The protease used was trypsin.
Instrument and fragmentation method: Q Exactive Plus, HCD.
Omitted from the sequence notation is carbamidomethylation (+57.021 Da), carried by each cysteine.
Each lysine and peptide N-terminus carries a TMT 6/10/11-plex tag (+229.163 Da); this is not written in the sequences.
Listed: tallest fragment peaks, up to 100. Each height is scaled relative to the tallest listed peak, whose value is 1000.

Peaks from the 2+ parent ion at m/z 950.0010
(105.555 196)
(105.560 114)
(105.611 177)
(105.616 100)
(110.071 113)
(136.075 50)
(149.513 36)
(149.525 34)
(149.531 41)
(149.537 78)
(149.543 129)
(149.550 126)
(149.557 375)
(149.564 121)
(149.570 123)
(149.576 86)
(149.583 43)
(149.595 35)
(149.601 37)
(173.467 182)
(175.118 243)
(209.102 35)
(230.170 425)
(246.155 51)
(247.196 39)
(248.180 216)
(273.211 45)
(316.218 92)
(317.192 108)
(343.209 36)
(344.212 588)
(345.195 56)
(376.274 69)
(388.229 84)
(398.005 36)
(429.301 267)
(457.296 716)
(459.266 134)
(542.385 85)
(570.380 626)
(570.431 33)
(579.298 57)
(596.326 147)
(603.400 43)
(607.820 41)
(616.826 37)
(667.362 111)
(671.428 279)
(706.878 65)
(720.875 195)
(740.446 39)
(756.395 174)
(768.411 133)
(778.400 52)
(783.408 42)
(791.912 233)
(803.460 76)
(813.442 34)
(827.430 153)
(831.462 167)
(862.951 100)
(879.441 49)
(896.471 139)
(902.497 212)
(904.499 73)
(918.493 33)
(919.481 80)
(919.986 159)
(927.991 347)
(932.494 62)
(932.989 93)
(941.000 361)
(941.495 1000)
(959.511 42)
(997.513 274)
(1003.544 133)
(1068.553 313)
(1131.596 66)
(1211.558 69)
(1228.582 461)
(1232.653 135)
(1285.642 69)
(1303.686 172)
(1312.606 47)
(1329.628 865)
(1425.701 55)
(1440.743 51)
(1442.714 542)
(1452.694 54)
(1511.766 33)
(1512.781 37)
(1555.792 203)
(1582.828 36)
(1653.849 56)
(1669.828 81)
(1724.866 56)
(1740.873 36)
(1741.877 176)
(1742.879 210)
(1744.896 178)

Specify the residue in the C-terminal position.
It is arginine (R).

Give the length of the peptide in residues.
Its length is 16 residues.

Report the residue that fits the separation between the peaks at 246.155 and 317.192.
Subtraction gives 71.037, which matches the residue mass of alanine (A) (71.037).

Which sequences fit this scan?
NLLTCATQTAHAAAAR, 0.99

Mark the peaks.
{"p-NH3++": 941.495, "y13": 1329.628, "b2": 457.296, "b3": 570.380, "b1": 344.212, "y14": 1442.714, "y12": 1228.582, "whole tag": 230.170, "p-H2O++": 941.000, "y11": 1068.553, "b4": 671.428, "y10": 997.513, "a2": 429.301, "y1": 175.118, "b13++": 791.912, "b6": 902.497, "y15": 1555.792, "b11++": 720.875, "b12++": 756.395, "b10": 1303.686, "b5": 831.462, "b14++": 827.430, "y6": 596.326, "y9": 896.471, "b9": 1232.653, "y5": 459.266, "y8": 768.411, "b7": 1003.544, "imm H": 110.071, "y7": 667.362, "y3": 317.192, "b15++": 862.951, "a1": 316.218, "a3": 542.385, "y4": 388.229, "a5": 803.460, "y12-NH3": 1211.558, "b8": 1131.596, "y6-NH3": 579.298, "b14": 1653.849, "y14-NH3": 1425.701, "y15++": 778.400, "b11": 1440.743, "y2": 246.155, "y9-NH3": 879.441, "y13-NH3": 1312.606, "b13-NH3++": 783.408, "b12 M+1": 1512.781, "b13": 1582.828, "int AH": 209.102, "b5-H2O": 813.442, "b12": 1511.766}

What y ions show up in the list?
y1, y2, y3, y4, y5, y6, y7, y8, y9, y10, y11, y12, y13, y14 and y15.

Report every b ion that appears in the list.
b1, b2, b3, b4, b5, b6, b7, b8, b9, b10, b11, b12, b13, b14 and b15.

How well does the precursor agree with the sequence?
The calculated m/z is 950.0070, so the error is -6.4 ppm.

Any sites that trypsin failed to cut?
No missed sites.